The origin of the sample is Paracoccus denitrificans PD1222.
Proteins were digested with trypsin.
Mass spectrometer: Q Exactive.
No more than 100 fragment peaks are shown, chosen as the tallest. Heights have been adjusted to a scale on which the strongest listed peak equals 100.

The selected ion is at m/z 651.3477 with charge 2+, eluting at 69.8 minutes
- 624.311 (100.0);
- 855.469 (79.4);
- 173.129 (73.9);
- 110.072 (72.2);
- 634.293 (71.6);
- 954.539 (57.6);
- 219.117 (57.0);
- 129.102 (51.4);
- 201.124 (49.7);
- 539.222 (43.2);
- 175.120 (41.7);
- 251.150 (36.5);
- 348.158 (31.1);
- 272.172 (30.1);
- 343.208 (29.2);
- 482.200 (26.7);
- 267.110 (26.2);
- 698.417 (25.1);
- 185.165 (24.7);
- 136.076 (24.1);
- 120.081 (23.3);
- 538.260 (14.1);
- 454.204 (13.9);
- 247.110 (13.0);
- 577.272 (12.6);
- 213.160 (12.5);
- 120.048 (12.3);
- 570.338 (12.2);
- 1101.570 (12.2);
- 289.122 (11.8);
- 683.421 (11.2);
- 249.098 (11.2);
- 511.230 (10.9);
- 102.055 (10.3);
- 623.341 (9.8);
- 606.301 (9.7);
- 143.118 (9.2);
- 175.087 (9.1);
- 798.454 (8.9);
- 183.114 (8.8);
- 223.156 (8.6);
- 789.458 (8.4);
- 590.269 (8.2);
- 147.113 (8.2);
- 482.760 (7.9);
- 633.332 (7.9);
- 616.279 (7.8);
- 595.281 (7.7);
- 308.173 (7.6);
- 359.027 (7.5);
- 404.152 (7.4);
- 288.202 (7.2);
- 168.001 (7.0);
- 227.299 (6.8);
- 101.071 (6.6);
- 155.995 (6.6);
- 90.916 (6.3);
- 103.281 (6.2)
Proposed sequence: SIM[Oxidation]VGDLNIAPR
Est. probability: 99%
Elemental formula: C55H96N16O18S; Monoisotopic mass: 1300.6809 Da; Mass error: -0.1 ppm; Backbone bonds with an ion: 9 of 11; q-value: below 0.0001; From protein: Exodeoxyribonuclease III Xth (Pden_2372, A1B4L8); Residues the ladder does not order: S1-I2, N8-I9
Fragment annotation:
  175.120 y1
  272.172 y2
  343.208 y3
  570.338 y5
  683.421 y6
  798.454 y7
  855.469 y8
  954.539 y9
  1101.570 y10
  201.124 b2
  348.158 b3
  183.114 b2-H2O
  173.129 a2